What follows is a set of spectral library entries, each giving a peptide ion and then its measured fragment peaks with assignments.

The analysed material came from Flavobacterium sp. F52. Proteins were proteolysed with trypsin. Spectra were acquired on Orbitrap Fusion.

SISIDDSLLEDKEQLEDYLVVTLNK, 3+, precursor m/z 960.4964
Mz 270.1477 Int 784 <b3-H2O>, Mz 284.1588 Int 249, Mz 288.1565 Int 307 <b3>
Mz 317.1455 Int 232, Mz 383.2300 Int 759 <b4-H2O>, Mz 431.1761 Int 378 <int SIDD>
Mz 475.2890 Int 909 <y4>, Mz 476.2810 Int 502, Mz 516.2659 Int 548 <b5>
Mz 526.2479 Int 286, Mz 542.7552 Int 228, Mz 574.3502 Int 573 <y5>
Mz 613.2799 Int 328 <b6-H2O>, Mz 622.7966 Int 228, Mz 633.2625 Int 295
Mz 646.2997 Int 357, Mz 653.3216 Int 232, Mz 673.4174 Int 228 <y6>
Mz 693.3663 Int 241, Mz 705.3878 Int 266, Mz 717.3647 Int 241
Mz 717.9003 Int 299 <y12^2+>, Mz 740.8525 Int 241, Mz 750.3964 Int 270
Mz 785.4012 Int 228, Mz 786.5057 Int 436 <y7>, Mz 787.8942 Int 274
Mz 795.3964 Int 245, Mz 813.4046 Int 237 <b8-H2O>, Mz 826.8668 Int 237
Mz 831.4159 Int 232 <b8>, Mz 843.9255 Int 461 <b15^2+>, Mz 846.9606 Int 299
Mz 848.3857 Int 237, Mz 855.4018 Int 228, Mz 856.9063 Int 286
Mz 861.3989 Int 295, Mz 863.9621 Int 274, Mz 873.4197 Int 253
Mz 894.1250 Int 369, Mz 903.4432 Int 237, Mz 931.8114 Int 249
Mz 949.5717 Int 369 <y8>, Mz 950.9884 Int 349, Mz 955.1528 Int 668
Mz 956.5380 Int 249, Mz 962.1292 Int 320, Mz 962.1602 Int 419
Mz 965.9673 Int 510 <b17^2+>, Mz 968.4954 Int 1000 <y16^2+>, Mz 969.0171 Int 598
Mz 1024.9945 Int 374, Mz 1025.0317 Int 440 <y17^2+>, Mz 1025.5374 Int 792 <y17^2+ M+1>
Mz 1026.5540 Int 502, Mz 1038.4688 Int 270 <b18-H2O^2+>, Mz 1048.0002 Int 237
Mz 1081.5760 Int 490 <y18^2+>, Mz 1097.0342 Int 232, Mz 1104.5386 Int 253
Mz 1183.1161 Int 701, Mz 1240.1323 Int 921 <y21^2+>, Mz 1340.1885 Int 353 <y23^2+>
Mz 1340.6923 Int 792 <y23^2+ M+1>
Confidence in the match: 0.99

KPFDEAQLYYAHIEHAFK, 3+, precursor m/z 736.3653
Mz 294.1799 Int 202 <y2>, Mz 373.2169 Int 137 <b3>, Mz 441.7343 Int 282
Mz 465.7349 Int 155, Mz 476.7509 Int 290 <y8^2+>, Mz 488.2503 Int 206 <b4>
Mz 558.2798 Int 176 <y9^2+>, Mz 558.7911 Int 239, Mz 573.7999 Int 139
Mz 593.8370 Int 230, Mz 614.9620 Int 166, Mz 615.2952 Int 221
Mz 615.6348 Int 331, Mz 631.3216 Int 298 <y5>, Mz 638.6378 Int 211
Mz 639.3074 Int 210, Mz 643.8710 Int 205, Mz 672.2893 Int 267
Mz 680.3500 Int 150, Mz 680.8441 Int 159, Mz 680.8793 Int 142
Mz 687.9998 Int 445, Mz 688.2938 Int 228 <int PFDEAQ>, Mz 688.3060 Int 446
Mz 693.6703 Int 429 <y17^3+>, Mz 694.0033 Int 754 <y17^3+ M+1>, Mz 705.3635 Int 204
Mz 718.3418 Int 149, Mz 727.3314 Int 154, Mz 727.8598 Int 154
Mz 728.3325 Int 254, Mz 728.3708 Int 359, Mz 729.3535 Int 213
Mz 730.3604 Int 519 <prec-H2O^3+>, Mz 730.6892 Int 1000 <prec-NH3^3+>, Mz 732.3503 Int 144 <b12^2+>
Mz 732.8517 Int 390, Mz 738.3220 Int 154, Mz 738.4419 Int 325
Mz 744.4038 Int 364 <y6>, Mz 788.8867 Int 184 <b13^2+>, Mz 795.8948 Int 241 <y13^2+>
Mz 816.3868 Int 309 <b7>, Mz 822.3902 Int 144, Mz 853.4115 Int 168 <b14^2+>
Mz 860.4352 Int 190 <y14^2+>, Mz 865.4154 Int 136, Mz 881.4598 Int 351 <y7>
Mz 912.4417 Int 145 <b8-NH3>, Mz 917.9383 Int 210 <y15^2+>, Mz 922.9429 Int 322
Mz 929.4691 Int 158 <b8>, Mz 930.4690 Int 171 <b8 M+1>, Mz 952.5006 Int 515 <y8>
Mz 957.4590 Int 382 <b16^2+>, Mz 976.5047 Int 195, Mz 991.4717 Int 215 <y16^2+>
Mz 991.9766 Int 566, Mz 1031.0031 Int 200 <b17^2+>, Mz 1031.5015 Int 278 <b17^2+ M+1>
Mz 1039.9998 Int 641 <y17^2+>, Mz 1092.5458 Int 154 <b9>, Mz 1093.5458 Int 155 <b9 M+1>
Mz 1278.6218 Int 156 <y10>
Confidence in the match: 0.99

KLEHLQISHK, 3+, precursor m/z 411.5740
Mz 246.6191 Int 190, Mz 249.0973 Int 183, Mz 277.0937 Int 173
Mz 284.1697 Int 247 <y2>, Mz 307.1776 Int 180, Mz 311.0433 Int 223
Mz 319.1965 Int 193, Mz 326.1549 Int 177, Mz 334.1911 Int 207
Mz 344.1631 Int 183, Mz 352.8433 Int 223, Mz 357.8592 Int 193
Mz 358.6354 Int 180, Mz 359.1972 Int 203, Mz 363.1780 Int 260
Mz 366.7124 Int 227 <b6-NH3^2+>, Mz 367.6996 Int 343, Mz 371.2068 Int 553 <y3>
Mz 372.1998 Int 187, Mz 380.1872 Int 237, Mz 381.1941 Int 240
Mz 382.1860 Int 197, Mz 394.1811 Int 237, Mz 398.2059 Int 180
Mz 406.2343 Int 260, Mz 408.1901 Int 370, Mz 422.2190 Int 210
Mz 423.2320 Int 173 <y7-NH3^2+>, Mz 424.2458 Int 223, Mz 425.2534 Int 237
Mz 441.7377 Int 240, Mz 442.2782 Int 187, Mz 449.2084 Int 187
Mz 465.7550 Int 210, Mz 466.2419 Int 200 <int QISH>, Mz 466.7427 Int 200
Mz 472.2245 Int 173, Mz 484.2902 Int 370 <y4>, Mz 488.2717 Int 180
Mz 490.2479 Int 280, Mz 491.2598 Int 223 <b4-NH3>, Mz 492.2926 Int 173 <int HLQI>
Mz 493.2833 Int 260, Mz 508.2869 Int 597 <b4>, Mz 520.2678 Int 183
Mz 525.7894 Int 187, Mz 532.2460 Int 363, Mz 535.7751 Int 187
Mz 539.3026 Int 310, Mz 552.8088 Int 303 <y9^2+>, Mz 553.3130 Int 446
Mz 573.3671 Int 173, Mz 594.3274 Int 403 <y5-H2O>, Mz 595.3132 Int 367 <y5-NH3>
Mz 604.3513 Int 297 <b5-NH3>, Mz 612.3394 Int 426 <y5>, Mz 619.3021 Int 450
Mz 622.3323 Int 180, Mz 698.3635 Int 180, Mz 709.3732 Int 187
Mz 725.3488 Int 213, Mz 725.4053 Int 1000, Mz 749.4333 Int 253 <b6>
Mz 862.4885 Int 233 <y7>
Confidence in the match: 0.99